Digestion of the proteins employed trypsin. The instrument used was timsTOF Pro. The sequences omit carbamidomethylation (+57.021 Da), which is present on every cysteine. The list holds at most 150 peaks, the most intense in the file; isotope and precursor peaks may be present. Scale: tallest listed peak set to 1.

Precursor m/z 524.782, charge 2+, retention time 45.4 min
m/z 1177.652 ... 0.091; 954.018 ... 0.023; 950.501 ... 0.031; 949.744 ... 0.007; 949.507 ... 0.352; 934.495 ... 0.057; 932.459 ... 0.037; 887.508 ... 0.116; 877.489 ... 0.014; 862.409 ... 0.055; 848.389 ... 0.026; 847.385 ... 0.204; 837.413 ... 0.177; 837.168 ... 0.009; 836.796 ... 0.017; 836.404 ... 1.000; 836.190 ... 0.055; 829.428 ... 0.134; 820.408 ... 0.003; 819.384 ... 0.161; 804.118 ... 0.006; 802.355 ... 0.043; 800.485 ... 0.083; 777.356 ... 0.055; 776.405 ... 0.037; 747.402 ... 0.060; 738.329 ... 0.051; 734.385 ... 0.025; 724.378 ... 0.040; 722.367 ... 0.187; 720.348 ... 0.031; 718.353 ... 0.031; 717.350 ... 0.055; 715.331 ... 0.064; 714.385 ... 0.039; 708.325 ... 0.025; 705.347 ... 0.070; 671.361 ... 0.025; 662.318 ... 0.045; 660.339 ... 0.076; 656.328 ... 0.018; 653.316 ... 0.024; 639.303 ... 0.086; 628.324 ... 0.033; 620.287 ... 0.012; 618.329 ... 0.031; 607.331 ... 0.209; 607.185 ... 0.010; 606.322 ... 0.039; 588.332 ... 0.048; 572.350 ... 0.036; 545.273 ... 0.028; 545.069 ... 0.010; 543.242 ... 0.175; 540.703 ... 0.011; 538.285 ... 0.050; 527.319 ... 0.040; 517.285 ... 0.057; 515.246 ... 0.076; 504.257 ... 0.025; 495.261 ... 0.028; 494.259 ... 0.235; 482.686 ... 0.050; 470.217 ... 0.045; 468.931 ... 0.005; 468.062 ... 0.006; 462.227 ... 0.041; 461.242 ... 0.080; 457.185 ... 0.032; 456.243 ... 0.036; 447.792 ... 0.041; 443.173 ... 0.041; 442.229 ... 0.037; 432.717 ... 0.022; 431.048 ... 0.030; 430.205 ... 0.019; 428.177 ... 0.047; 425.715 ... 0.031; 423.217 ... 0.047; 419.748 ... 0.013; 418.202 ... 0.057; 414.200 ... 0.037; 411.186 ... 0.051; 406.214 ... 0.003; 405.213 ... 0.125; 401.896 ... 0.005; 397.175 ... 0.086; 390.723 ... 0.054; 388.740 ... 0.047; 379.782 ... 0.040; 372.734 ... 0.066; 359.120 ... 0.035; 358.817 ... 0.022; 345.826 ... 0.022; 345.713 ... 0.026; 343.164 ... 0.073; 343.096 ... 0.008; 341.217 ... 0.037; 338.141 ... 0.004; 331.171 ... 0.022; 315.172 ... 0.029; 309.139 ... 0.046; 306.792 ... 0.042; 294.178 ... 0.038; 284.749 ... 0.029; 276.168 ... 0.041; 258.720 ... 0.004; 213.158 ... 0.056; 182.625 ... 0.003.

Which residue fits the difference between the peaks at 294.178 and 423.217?
gap=129.039; residue=glutamate (E); residue mass=129.043

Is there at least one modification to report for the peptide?
No, none.

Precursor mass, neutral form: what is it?
1047.549 Da; that is (m/z − 1.00728) times 2.

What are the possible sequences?
VINDLAEFK (99%)

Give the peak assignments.
y7 = 836.404 | y8 = 949.507 | y4 = 494.259 | y5 = 607.331 | y6 = 722.367 | y7 13C = 837.413 | y7-NH3 = 819.384 | y3-H2O = 405.213 | y6-NH3 = 705.347 | b2 = 213.158 | b5-NH3 = 538.285 | y3 = 423.217 | y2-H2O = 276.168 | y2 = 294.178 | b4 = 442.229 | y8-NH3 = 932.459 | INDL internal = 456.243 | y4 13C = 495.261 | y3-H2O 13C = 406.214

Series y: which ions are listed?
y2, y3, y4, y5, y6, y7 and y8.

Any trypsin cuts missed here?
None were missed.

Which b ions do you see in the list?
b2 and b4.